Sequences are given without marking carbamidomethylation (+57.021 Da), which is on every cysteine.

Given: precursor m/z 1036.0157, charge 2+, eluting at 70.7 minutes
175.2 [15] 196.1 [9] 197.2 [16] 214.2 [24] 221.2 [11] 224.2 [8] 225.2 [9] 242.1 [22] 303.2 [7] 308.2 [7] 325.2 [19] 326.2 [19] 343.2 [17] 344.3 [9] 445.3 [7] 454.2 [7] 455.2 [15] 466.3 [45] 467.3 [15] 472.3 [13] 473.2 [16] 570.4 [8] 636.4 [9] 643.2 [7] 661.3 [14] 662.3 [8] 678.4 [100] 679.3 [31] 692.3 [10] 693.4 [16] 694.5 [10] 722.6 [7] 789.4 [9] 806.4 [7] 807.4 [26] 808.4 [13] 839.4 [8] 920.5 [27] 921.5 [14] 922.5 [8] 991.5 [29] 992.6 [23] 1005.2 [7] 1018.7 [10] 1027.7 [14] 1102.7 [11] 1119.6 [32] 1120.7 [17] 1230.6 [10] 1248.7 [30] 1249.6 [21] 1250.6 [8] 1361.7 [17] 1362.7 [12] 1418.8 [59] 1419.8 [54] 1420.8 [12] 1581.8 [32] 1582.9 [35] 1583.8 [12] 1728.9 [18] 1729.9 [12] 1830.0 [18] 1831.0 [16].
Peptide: QLTFYGLEQALEPDYQR
Estimated confidence: very high
PTMs: none | Molecular formula: C94H139N23O30 | Theoretical neutral mass: 2070.0058 Da | Intensity explained: 82% | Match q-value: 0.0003 | Observed mass: 2070.017 Da | Residues the ladder does not order: Q1-L2, P13-D14
What each peak is: 175.2 [y1] | 214.2 [a2] | 224.2 [b2-H2O] | 225.2 [b2-NH3] | 242.1 [b2] | 303.2 [y2] | 325.2 [b3-H2O] | 326.2 [b3-NH3] | 343.2 [b3] | 466.3 [y3] | 467.3 [y3 isotope] | 472.3 [b4-H2O] | 473.2 [b4-NH3] | 636.4 [b5-NH3] | 661.3 [y5-NH3] | 662.3 [y5-NH3 isotope] | 678.4 [y5] | 679.3 [y5 isotope] | 692.3 [b6-H2O] | 693.4 [b6-NH3] | 789.4 [y6-H2O] | 806.4 [b7-NH3] | 807.4 [y6] | 808.4 [y6 isotope] | 920.5 [y7] | 921.5 [y7 isotope] | 991.5 [y8] | 992.6 [y8 isotope] | 1119.6 [y9] | 1120.7 [y9 isotope] | 1230.6 [y10-H2O] | 1248.7 [y10] | 1249.6 [y10 isotope] | 1361.7 [y11] | 1362.7 [y11 isotope] | 1418.8 [y12] | 1419.8 [y12 isotope] | 1581.8 [y13] | 1582.9 [y13 isotope] | 1728.9 [y14] | 1729.9 [y14 isotope] | 1830.0 [y15] | 1831.0 [y15 isotope]

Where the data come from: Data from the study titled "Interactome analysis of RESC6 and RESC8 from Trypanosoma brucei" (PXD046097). Species: Trypanosoma brucei. The digestion used trypsin. Acquisition: HCD on Orbitrap Fusion Lumos. Fragments were measured at unit resolution, so match them within 0.5 m/z.